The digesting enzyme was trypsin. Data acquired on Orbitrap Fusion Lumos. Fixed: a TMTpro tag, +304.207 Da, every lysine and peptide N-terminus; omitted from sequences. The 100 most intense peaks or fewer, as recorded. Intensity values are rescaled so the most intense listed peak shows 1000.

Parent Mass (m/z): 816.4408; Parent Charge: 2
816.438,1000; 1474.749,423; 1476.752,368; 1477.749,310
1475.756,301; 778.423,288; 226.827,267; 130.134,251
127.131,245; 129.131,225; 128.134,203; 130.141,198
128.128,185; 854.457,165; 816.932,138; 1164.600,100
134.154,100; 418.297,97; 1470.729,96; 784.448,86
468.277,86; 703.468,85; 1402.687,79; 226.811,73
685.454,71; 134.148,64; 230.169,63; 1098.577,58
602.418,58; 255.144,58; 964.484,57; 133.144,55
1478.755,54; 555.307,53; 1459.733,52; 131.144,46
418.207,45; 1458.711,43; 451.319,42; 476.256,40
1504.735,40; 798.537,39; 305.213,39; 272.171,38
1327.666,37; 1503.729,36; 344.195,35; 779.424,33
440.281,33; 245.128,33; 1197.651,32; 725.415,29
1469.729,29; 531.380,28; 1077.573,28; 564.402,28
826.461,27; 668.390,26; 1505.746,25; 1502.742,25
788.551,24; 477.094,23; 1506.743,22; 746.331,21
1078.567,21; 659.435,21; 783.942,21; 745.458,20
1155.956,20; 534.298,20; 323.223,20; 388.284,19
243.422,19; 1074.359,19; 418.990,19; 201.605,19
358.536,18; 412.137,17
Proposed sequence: YSIGQ[Deamidated]PFVYPR
P(correct): 0.99
Molecular formula: C72[13C]7H115N15[15N]2O20
Explained intensity: 55%
Bonds covered: 8 of 10
Precursor neutral mass: 1630.867 Da
Order taken from the database: P6-F7, P10-R11
Assignments: y2 272.17 | y4 534.30 | y6 778.42 | y8 964.48 | y9 1077.57 | y10 1164.60 | b1 468.28 | b2 555.31 | b3 668.39 | b4 725.42 | b5 854.46 | b7 1098.58 | b8 1197.65 | y2-NH3 255.14 | y3-NH3 418.21 | a1 440.28 | a5 826.46 | p++ 816.44 | int(PFV) 344.20 | intact tag 305.21 | reporter 127.13 | reporter 128.13 | reporter 128.13 | reporter 129.13 | reporter 130.13 | reporter 130.14 | reporter 131.14 | reporter 133.14 | reporter 134.15 | reporter 134.15 | y6 iso1 779.42 | p++ iso1 816.93